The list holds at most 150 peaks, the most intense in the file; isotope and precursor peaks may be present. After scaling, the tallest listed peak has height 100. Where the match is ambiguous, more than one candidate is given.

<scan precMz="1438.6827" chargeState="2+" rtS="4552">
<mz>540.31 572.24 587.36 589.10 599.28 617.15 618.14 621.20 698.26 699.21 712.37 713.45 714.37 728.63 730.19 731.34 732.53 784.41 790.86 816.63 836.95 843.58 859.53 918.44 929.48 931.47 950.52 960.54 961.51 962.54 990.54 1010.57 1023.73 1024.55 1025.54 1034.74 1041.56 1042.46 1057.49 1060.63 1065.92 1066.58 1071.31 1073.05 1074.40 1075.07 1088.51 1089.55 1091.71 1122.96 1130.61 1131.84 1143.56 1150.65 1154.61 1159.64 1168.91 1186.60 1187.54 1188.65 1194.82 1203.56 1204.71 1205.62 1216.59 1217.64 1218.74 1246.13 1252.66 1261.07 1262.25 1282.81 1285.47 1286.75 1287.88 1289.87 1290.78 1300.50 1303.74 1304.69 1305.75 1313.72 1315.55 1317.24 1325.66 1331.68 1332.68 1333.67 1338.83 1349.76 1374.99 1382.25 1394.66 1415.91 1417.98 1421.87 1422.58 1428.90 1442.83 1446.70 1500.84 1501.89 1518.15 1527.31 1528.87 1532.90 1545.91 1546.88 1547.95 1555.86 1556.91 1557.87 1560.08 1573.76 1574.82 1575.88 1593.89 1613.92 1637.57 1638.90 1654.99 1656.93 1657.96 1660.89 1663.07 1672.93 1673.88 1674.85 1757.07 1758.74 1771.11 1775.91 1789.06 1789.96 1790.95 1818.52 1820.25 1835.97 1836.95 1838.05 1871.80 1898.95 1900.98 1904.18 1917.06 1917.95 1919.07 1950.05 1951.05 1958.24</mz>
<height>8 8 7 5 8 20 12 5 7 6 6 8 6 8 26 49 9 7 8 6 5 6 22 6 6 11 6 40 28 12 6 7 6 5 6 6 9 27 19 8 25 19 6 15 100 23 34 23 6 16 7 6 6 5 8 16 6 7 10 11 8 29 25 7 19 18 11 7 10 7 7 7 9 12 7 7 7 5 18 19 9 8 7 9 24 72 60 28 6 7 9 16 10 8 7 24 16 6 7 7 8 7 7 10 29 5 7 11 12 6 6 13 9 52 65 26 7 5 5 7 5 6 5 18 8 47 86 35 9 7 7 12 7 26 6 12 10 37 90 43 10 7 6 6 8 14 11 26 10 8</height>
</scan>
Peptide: DIEDSGIPTLYVEIDQQTQNNEQAR
Estimated probability: 0.90
Molecular formula: C120H190N34O48
Theoretical neutral mass: 2875.3472 Da
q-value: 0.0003
Protein: (R)-2-hydroxyisocaproyl-CoA dehydratase beta subunit (hadC, Q5U923)
Organism: Clostridioides difficile
Observed mass: 2875.351 Da
Peak labels: 599.28: b6-H2O or y5-H2O | 617.15: b6 or y5 | 712.37: b7-H2O | 730.19: b7 | 731.34: y6 | 732.53: y6 isotope | 859.53: y7 | 960.54: y8 | 961.51: y8 isotope | 1041.56: b10 | 1074.40: y18++ | 1088.51: y9 | 1089.55: y9 isotope | 1186.60: b11-H2O | 1216.59: y10 | 1217.64: y10 isotope | 1303.74: b12 | 1313.72: y11-H2O | 1331.68: y11 | 1332.68: y11 isotope | 1545.91: b14 | 1555.86: y13-H2O | 1573.76: y13 | 1654.99: y14-H2O | 1660.89: b15 | 1672.93: y14 | 1789.06: b16 | 1835.97: y15 | 1898.95: b17-H2O | 1917.06: b17

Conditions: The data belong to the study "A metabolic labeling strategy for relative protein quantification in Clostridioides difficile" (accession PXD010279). The sample is from Clostridioides difficile 630. Recorded for this sample: strain: 630Δerm; material: cells; extract: cytosolic protein fraction; medium: brain heart infusion (BHI) complex medium; time: late exponential phase; internal standard: 15N-labelled cells grown on 15N-CDCM. Digested with trypsin. These are CID spectra acquired on LTQ Orbitrap Velos. Fragment masses are of low resolution, good to about 0.5 m/z.